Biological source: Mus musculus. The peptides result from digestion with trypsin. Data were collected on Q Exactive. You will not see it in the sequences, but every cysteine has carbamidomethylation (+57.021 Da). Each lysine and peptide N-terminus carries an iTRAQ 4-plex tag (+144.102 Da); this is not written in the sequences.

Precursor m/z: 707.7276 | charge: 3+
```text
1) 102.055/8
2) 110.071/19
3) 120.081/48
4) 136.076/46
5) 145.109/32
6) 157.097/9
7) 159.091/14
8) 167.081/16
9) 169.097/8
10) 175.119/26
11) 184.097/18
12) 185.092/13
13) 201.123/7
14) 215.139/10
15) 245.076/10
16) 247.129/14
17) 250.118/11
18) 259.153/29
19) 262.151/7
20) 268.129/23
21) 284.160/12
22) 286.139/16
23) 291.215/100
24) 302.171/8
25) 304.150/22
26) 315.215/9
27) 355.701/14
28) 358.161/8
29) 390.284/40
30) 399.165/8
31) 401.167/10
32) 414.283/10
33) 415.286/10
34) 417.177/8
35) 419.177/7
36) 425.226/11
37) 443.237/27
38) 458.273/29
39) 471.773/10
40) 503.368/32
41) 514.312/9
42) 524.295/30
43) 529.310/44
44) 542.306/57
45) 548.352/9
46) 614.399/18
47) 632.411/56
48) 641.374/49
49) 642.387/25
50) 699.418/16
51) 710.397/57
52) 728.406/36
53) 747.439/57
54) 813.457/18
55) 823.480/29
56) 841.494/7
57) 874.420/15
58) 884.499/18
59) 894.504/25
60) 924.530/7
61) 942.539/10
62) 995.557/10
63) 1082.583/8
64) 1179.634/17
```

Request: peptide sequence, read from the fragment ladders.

Precursor at m/z 707.7276 and 3+, hence neutral mass 2120.161 Da.

The y-ion series, read from the C-terminus, with a start of 19.018 (water plus a proton):
y1 291.215: +272.197 = K(+144.10)
y2 390.284: +99.069 = V
y3 503.368: +113.084 = L/I
y4 632.411: +129.043 = E
y5 747.439: +115.028 = perhaps D
y6 894.504: +147.065 = F
y7 995.557: +101.053 = T
y8 1082.583: +87.026 = S
y9 1179.634: +97.051 = P
From the final y ion to the full peptide (MH+): 941.53 = a stretch of undetermined residues

The b ladder begins at 1.007 (a proton) and is read from the N-terminus:
b1 259.153: +258.146 = N with the terminal +144.10
b3 443.237: +184.084 = a gap (could be P + S, in either order)
b4 542.306: +99.069 = V
b5 641.374: +99.068 = V
b6 728.406: +87.032 = S
b7 841.494: +113.088 = L/I
b8 942.539: +101.045 = T

These steps get as far as N[184.084 Da]VVSLTPSTF[115.028 Da]ELVK, leaving the gaps open. I and L are not distinguished.

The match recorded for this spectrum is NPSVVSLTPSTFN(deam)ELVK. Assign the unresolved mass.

184.084 = PS (calculated 184.085)
115.028 = N(deam) (calculated 115.027)
Its calculated mass is 2120.161 Da, and the precursor gives 2120.161.

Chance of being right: 99%
Assigned peaks:
y1	291.215
y2	390.284
y3	503.368
y4	632.411
y5	747.439
y6	894.504
y7	995.557
y8	1082.583
y9	1179.634
b1	259.153
b3	443.237
b4	542.306
b5	641.374
b6	728.406
b7	841.494
b8	942.539
y4-H2O	614.399
b3-H2O	425.226
b4-H2O	524.295
b6-H2O	710.397
b7-H2O	823.480
b8-H2O	924.530
a4	514.312
internal PS-CO	157.097
internal PS-H2O	167.081
internal PS	185.092
internal SL	201.123
internal LT	215.139
internal N(deam)E	245.076
internal TPS-H2O	268.129
internal PSV	284.160
internal TPS	286.139
internal SLT	302.171
internal N(deam)EL	358.161
imm(E)	102.055
imm(F)	120.081
tag ion	145.109